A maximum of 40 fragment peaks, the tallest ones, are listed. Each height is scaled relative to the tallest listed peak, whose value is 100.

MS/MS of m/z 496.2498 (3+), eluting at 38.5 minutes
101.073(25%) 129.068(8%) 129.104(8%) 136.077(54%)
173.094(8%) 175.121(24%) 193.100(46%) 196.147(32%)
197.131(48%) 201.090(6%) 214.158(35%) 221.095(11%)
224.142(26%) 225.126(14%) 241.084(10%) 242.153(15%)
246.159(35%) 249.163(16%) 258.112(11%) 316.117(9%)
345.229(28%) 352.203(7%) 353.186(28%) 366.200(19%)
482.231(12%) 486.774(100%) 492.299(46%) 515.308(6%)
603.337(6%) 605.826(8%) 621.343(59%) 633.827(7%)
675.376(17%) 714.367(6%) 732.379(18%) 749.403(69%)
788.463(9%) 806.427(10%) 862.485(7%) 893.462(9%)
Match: GYAEDYLGEKVDK (0.90)
Molecular formula: C66H99N15O24; Precursor mass error: +19.4 ppm; Neutral mass: 1485.728 Da; Order not shown by the fragments: G1-Y2, A3-Y6, G8-K13
Assignments:
101.073(25%) [unknown] 129.068(8%) [unknown] 129.104(8%) [y1-H2O] 136.077(54%) [Imm-Y]
173.094(8%) [unknown] 175.121(24%) [unknown] 193.100(46%) [a2] 196.147(32%) [unknown]
197.131(48%) [unknown] 201.090(6%) [unknown] 214.158(35%) [unknown] 221.095(11%) [b2]
224.142(26%) [unknown] 225.126(14%) [unknown] 241.084(10%) [unknown] 242.153(15%) [unknown]
246.159(35%) [unknown] 249.163(16%) [unknown] 258.112(11%) [unknown] 316.117(9%) [unknown]
345.229(28%) [unknown] 352.203(7%) [unknown] 353.186(28%) [unknown] 366.200(19%) [unknown]
482.231(12%) [unknown] 486.774(100%) [unknown] 492.299(46%) [unknown] 515.308(6%) [unknown]
603.337(6%) [unknown] 605.826(8%) [unknown] 621.343(59%) [unknown] 633.827(7%) [unknown]
675.376(17%) [y6] 714.367(6%) [unknown] 732.379(18%) [unknown] 749.403(69%) [unknown]
788.463(9%) [y7] 806.427(10%) [unknown] 862.485(7%) [unknown] 893.462(9%) [unknown]

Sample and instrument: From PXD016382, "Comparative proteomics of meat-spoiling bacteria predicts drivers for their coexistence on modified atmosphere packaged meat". The sample: material: bacterial cells; medium: meat simulation medium; time: exponential growth phase. The proteins underwent trypsin digestion. Tandem mass spectra were obtained on Q Exactive HF-X by means of HCD fragmentation.